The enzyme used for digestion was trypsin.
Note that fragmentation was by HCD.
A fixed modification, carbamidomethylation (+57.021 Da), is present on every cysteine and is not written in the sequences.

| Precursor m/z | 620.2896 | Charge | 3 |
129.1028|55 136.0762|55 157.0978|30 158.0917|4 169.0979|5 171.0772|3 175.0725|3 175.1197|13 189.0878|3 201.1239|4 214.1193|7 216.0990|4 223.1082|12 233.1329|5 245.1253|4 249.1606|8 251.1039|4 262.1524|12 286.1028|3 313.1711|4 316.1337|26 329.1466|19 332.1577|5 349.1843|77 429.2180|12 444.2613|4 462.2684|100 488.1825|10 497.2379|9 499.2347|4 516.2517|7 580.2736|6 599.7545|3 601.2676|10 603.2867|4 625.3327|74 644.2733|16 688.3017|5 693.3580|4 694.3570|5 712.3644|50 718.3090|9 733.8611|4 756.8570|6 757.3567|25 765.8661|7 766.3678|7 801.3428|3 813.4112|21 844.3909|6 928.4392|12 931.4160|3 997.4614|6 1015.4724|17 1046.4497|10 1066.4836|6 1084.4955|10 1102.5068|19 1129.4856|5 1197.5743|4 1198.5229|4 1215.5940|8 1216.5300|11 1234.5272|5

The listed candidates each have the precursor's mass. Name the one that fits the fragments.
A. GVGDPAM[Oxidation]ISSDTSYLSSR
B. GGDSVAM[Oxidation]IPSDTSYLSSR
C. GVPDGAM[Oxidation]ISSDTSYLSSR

Option: A; peptide: GVGDPAM[Oxidation]ISSDTSYLSSR. The counts of b and y ions that match are 23 for A, 14 for B and 20 for C.

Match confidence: 0.99
Peak assignments: 129.1028 (a2) | 136.0762 (imm(Y)) | 157.0978 (b2) | 158.0917 (y1-NH3) | 169.0979 (internal-PA) | 171.0772 (internal-TS-H2O) | 175.0725 (internal-SS) | 175.1197 (y1) | 189.0878 (internal-TS) | 201.1239 (internal-IS) | 214.1193 (b3) | 223.1082 (internal-SY-CO) | 245.1253 (y2-NH3) | 251.1039 (internal-SY) | 262.1524 (y2) | 313.1711 (y5^2) | 316.1337 (internal-PAM[Oxidation]) | 329.1466 (b4) | 332.1577 (y3-NH3) | 349.1843 (y3) | 429.2180 (internal-PAM[Oxidation]I) | 444.2613 (y4-H2O) | 462.2684 (y4) | 497.2379 (b6) | 499.2347 (y9-H2O^2) | 516.2517 (internal-PAM[Oxidation]IS) | 580.2736 (b7-CH4SO) | 603.2867 (internal-PAM[Oxidation]ISS) | 625.3327 (y5) | 644.2733 (b7) | 693.3580 (b8-CH4SO) | 694.3570 (y6-H2O) | 712.3644 (y6) | 733.8611 (y14-CH4SO^2) | 756.8570 (y14-H2O^2) | 757.3567 (b8) | 765.8661 (y14^2) | 766.3678 (y14^2 isotope) | 813.4112 (y7) | 844.3909 (b9) | 928.4392 (y8) | 931.4160 (b10) | 997.4614 (y9-H2O) | 1015.4724 (y9) | 1046.4497 (b11) | 1084.4955 (y10-H2O) | 1102.5068 (y10) | 1129.4856 (b12-H2O) | 1197.5743 (y11-H2O) | 1215.5940 (y11) | 1216.5300 (b13-H2O) | 1234.5272 (b13)